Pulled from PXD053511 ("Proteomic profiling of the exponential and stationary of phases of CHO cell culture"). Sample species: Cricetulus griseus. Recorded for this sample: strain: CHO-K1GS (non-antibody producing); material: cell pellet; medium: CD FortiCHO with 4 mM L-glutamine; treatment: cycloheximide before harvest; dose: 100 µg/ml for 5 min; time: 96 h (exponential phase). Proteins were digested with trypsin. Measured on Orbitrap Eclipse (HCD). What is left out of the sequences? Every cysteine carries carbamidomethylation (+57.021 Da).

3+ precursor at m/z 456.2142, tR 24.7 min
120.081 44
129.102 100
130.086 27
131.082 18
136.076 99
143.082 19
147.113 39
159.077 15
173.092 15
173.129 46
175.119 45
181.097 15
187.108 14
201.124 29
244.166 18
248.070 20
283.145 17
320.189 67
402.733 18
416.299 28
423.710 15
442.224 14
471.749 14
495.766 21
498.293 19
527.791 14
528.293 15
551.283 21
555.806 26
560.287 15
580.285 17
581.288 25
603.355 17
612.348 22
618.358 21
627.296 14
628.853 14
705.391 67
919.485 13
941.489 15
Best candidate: SCEADVSSDLRK 99%
Chemical formula: C53H91N17O23S
Theoretical neutral mass: 1365.6194 Da
Intensity explained: 36%
Bond coverage: 8 of 11
Measured neutral mass: 1365.621 Da
Order not shown by the fragments: S1-C2, S8-D9, L10-R11
Fragment annotation: y(1) 147.11, y(3) 416.30, y(5) 618.36, y(6) 705.39, y(7)(2+) 402.73, y(8) 919.49, y(9)(2+) 495.77, y(10)(2+) 560.29, b(2) 248.07, y(1)-18 129.10, y(1)-17 130.09, y(10)-18(2+) 551.28